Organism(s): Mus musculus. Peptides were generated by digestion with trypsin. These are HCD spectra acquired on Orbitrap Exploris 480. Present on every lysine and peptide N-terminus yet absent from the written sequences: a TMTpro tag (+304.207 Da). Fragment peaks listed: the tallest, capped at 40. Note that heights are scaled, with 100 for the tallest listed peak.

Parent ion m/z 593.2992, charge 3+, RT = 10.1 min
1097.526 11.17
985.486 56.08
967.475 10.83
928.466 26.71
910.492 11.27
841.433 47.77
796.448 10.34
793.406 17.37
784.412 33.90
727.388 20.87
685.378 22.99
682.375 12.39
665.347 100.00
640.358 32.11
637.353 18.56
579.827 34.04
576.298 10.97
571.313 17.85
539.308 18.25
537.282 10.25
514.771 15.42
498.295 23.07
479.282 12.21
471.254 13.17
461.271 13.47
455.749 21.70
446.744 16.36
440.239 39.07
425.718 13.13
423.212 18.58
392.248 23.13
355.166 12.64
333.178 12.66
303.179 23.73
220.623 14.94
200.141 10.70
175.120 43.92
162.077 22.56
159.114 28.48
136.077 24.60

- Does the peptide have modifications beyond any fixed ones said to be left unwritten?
  No, none to report.

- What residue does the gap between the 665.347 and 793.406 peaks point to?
  The gap amounts to 128.059; the matching residue is glutamine (Q) at residue mass 128.059.

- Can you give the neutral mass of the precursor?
  A neutral mass of 1776.876 Da follows from (m/z − 1.00728) × 3.

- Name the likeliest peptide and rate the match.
    SSDAQGSGGSTVHQR - 0.99

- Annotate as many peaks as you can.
  175.120 [y1] | 220.623 [y3++] | 303.179 [y2] | 392.248 [b1] | 423.212 [y3-NH3] | 440.239 [y3] | 461.271 [b2-H2O] | 479.282 [b2] | 539.308 [y4] | 576.298 [b3-H2O] | 637.353 [a4] | 640.358 [y5] | 665.347 [b4] | 727.388 [y6] | 784.412 [y7] | 793.406 [b5] | 841.433 [y8] | 928.466 [y9] | 967.475 [y10-H2O] | 985.486 [y10]